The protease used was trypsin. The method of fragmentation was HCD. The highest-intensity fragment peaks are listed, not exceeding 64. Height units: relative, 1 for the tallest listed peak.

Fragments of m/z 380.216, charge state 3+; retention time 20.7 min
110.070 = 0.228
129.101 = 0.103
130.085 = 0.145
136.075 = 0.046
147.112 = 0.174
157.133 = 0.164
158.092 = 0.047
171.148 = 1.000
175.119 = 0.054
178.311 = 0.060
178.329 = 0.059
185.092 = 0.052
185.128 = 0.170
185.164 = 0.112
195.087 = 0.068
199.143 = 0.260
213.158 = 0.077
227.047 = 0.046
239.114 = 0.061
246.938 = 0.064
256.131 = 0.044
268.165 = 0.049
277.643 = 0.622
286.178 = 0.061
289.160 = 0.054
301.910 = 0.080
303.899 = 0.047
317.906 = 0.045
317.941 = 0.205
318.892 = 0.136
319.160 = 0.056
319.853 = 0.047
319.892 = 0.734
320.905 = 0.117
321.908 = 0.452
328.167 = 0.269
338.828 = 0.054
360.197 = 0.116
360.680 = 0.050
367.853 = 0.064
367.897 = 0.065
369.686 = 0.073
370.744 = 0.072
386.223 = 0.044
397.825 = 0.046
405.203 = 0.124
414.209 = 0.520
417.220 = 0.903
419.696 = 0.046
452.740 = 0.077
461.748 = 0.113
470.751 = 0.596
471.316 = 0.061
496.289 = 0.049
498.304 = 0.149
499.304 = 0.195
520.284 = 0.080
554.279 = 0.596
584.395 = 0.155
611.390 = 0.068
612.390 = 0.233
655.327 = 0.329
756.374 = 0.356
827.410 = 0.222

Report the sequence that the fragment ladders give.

Precursor record: m/z 380.216 | charge 3+ | neutral mass 1137.626 Da.

y-ion ladder, read starting at the C-terminus, from H2O plus a proton (19.018):
y1 175.119: +156.101 = R
y? 289.160: +114.041 = maybe N, or G + G
y? 360.197: +71.037 = A
y? 417.220: +57.023 = G
y? 554.279: +137.059 = H
y? 655.327: +101.048 = T
y? 756.374: +101.047 = T
y? 827.410: +71.036 = A
Last y ion to MH+: 311.22 = a gap that this step does not resolve

Reading, N- to C-terminus: {311.22}ATTHGA{114.041}R (unresolved stretches are given as masses).

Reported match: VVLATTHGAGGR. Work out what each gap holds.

311.22 = VVL (calculated 311.221)
114.041 = GG (calculated 114.043)
Whole peptide: calculated 1137.625 Da, measured 1137.626.

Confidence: near certain
Peaks accounted for:
y1	175.119
y3	289.160
y4	360.197
y5	417.220
y6	554.279
y6++	277.643
y7	655.327
y7++	328.167
y8	756.374
y9	827.410
y9++	414.209
y10++	470.751
y11++	520.284
b2	199.143
y1-NH3	158.092
y7-H2O++	319.160
y8-H2O++	369.686
y9-H2O++	405.203
y10-H2O++	461.748
a2	171.148
int LA-CO	157.133
int LA	185.128
int VL-CO	185.164
int HG	195.087
int VL	213.158
int TH	239.114
int LAT-H2O	268.165
int LAT	286.178
imm(H)	110.070